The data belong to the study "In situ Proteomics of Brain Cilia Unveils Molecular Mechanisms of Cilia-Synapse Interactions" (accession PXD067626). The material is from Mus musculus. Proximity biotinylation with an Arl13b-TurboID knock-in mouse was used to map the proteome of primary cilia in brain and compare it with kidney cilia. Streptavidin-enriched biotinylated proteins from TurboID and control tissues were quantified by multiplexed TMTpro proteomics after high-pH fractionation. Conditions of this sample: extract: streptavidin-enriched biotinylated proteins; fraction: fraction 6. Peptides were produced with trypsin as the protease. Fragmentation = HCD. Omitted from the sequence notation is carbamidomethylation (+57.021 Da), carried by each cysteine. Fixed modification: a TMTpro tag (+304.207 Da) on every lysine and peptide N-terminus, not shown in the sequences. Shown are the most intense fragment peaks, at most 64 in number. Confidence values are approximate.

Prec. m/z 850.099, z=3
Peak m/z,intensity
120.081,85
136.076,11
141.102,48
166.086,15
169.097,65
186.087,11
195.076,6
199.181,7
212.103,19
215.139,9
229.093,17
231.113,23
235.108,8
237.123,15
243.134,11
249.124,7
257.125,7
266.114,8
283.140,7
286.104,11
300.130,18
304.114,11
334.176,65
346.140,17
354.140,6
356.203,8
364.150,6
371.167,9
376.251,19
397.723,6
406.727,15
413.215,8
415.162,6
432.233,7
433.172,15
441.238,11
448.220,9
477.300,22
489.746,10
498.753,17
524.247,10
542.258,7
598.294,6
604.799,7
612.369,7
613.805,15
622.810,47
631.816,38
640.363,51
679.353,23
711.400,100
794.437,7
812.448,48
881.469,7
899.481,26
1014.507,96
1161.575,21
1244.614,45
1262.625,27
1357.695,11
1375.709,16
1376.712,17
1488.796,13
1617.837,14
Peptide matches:
1. ATYATSDFTLLELNNAANPAF, very high
PTMs: only the fixed ones; Formula: C109[13C]7H175N25[15N]2O37; Calculated mass: 2547.2818 Da; Backbone bonds with an ion: 16 of 20; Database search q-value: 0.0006; From protein: Protease 1 (P15636); Organism: Achromobacter lyticus; Cleavage: one end was not made by the enzyme; Residues whose order the peaks leave open: L13-A17
What each peak is:
711.400: b4
1014.507: b7
120.081: F immonium
334.176: y3
169.097: internal PA
640.363: b3
812.448: b5
141.102: internal PA-CO
1244.614: b9-H2O
1262.625: b9
899.481: b6
231.113: internal FT-H2O
477.300: b2
1161.575: b8
212.103: internal NP
376.251: b1
300.130: internal NNA
229.093: internal NN
346.140: internal DFT-H2O
1376.712: b10 13C
1375.709: b10
237.123: y2
166.086: y1
1617.837: b12
1488.796: b11
286.104: internal TSD-H2O
186.087: internal NA
243.134: internal LE
1357.695: b10-H2O
304.114: internal TSD
136.076: Y immonium
448.220: y4
371.167: internal NNAA
215.139: internal TL
235.108: internal YA
413.215: internal LNNA
283.140: internal ANP
794.437: b5-H2O
612.369: a3
881.469: b6-H2O
257.125: internal NAA
249.124: internal FT
364.150: internal DFT